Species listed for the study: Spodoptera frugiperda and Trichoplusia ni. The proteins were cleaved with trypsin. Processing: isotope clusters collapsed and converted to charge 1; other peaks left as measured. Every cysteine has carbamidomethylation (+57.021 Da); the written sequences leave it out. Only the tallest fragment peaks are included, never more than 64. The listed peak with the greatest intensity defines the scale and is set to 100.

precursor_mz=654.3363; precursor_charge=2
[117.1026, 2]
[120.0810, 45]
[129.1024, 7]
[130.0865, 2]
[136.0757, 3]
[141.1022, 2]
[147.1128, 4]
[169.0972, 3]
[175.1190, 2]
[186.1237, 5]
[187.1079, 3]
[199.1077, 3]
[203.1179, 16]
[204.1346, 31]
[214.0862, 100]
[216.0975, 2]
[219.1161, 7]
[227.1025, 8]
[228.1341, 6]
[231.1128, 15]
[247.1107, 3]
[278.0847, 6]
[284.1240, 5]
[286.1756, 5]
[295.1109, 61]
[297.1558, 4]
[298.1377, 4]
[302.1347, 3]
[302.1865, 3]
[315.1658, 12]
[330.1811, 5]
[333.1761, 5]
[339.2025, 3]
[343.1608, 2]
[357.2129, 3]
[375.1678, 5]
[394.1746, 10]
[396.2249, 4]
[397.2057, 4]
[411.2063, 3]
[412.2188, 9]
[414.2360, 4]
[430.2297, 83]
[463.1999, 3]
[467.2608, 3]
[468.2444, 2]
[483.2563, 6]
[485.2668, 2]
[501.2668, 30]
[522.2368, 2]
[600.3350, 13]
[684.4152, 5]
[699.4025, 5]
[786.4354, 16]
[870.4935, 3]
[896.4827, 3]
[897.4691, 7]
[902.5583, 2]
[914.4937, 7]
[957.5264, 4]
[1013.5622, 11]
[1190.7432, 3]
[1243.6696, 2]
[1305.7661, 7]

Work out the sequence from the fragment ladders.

The precursor at m/z 654.3363 with charge 2+ has a neutral mass of 1306.658 Da.

y ladder (C-terminus first), start = water + proton (19.018):
y1 147.1128: +128.0950 = K
y2 204.1346: +57.0218 = G
y3 333.1761: +129.0415 = E
y4 430.2297: +97.0536 = P
y5 501.2668: +71.0371 = A
y6 600.3350: +99.0682 = V
y7 699.4025: +99.0675 = V
y8 786.4354: +87.0329 = S
y9 914.4937: +128.0583 = Q
y10 1013.5622: +99.0685 = V
Whole peptide (MH+) minus the last y ion: 294.10 = a gap that may be F + M(+15.99), or M + Y (this step gives no order)

The b series is read from the N-terminus and starts from a proton (1.007):
b2 295.1109: +294.1036 = a gap that may be F + M(+15.99), or M + Y (this step gives no order)
b4 522.2368: +227.1259 = a gap that may be A + R, or L/I + N, or Q + V (this step gives no order)

What the steps support is {294.1036}VQSVVAPEGK; they leave the rest open.

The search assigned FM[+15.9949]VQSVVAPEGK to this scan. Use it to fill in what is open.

294.1036 Da is FM[+15.9949], whose residues add up to 294.104.
Calculated mass 1306.659 Da; observed 1306.658 Da.

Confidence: 0.99
Peak annotations: 430.23 = y4, 295.11 = b2, 120.08 = F immonium, 204.13 = y2, 501.27 = y5, 786.44 = y8, 231.11 = b2-CH4SO, 600.34 = y6, 315.17 = y3-H2O, 1013.56 = y10, 412.22 = y4-H2O, 227.10 = PE internal, 897.47 = y9-NH3, 914.49 = y9, 129.10 = y1-H2O, 219.12 = M[+15.9949]V-CO internal, 483.26 = y5-H2O, 228.13 = VQ internal, 286.18 = SVV internal, 284.12 = PEG internal, 333.18 = y3, 330.18 = b3-CH4SO, 375.17 = M[+15.9949]VQ internal, 699.40 = y7, 186.12 = y2-H2O, 397.21 = VAPE internal, 414.24 = VQSV internal, 298.14 = APE internal, 147.11 = y1, 247.11 = M[+15.9949]V internal, 187.11 = y2-NH3, 896.48 = y9-H2O, 169.10 = AP internal, 199.11 = PE-CO internal, 357.21 = SVVA internal, 216.10 = QS internal, 522.24 = b4, 141.10 = AP-CO internal, 130.09 = y1-NH3